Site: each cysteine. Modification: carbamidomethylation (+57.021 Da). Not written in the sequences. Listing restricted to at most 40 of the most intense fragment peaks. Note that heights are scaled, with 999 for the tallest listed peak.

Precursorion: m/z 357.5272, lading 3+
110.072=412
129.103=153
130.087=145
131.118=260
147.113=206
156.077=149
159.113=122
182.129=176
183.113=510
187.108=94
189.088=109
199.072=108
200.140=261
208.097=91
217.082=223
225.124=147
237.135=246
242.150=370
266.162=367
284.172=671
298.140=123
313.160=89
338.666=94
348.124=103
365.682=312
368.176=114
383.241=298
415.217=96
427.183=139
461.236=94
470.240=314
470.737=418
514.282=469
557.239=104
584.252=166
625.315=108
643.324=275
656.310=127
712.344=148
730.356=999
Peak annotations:
ion	m/z
y1 +K	147.113
y2 +H	284.172
y3 +V	383.241
y4 +M	514.282
y5 +E	643.324
y6 +S	730.356
y6(2+)	365.682
y7(2+) +V	415.217
b2 +IQ	242.150
y1-H2O	129.103
y1-NH3	130.087
y2-H2O	266.162
y5-H2O	625.315
y5-H2O(2+)	313.160
y6-H2O	712.344
y8-H2O(2+)	470.240
y8-NH3(2+)	470.737
b2-NH3	225.124
int VS-CO	159.113
int VS	187.108
int SE-CO	189.088
int SE-H2O	199.072
int SE	217.082
int VH	237.135
int SEM	348.124
int MVH	368.176
H immonium	110.072
Likeliest peptide: IQVSEMVHK
Estimated confidence: confident
Modified residues: none | Calculated monoisotopic mass: 1069.5590 Da | Precursor mass error: +0.7 ppm | Matched intensity: 76% | Backbone bonds with an ion: 7 of 8 | Organism: Homo sapiens | Neutral mass: 1069.560 Da

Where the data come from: The sample was sourced from Homo sapiens. Ions fragmented via HCD.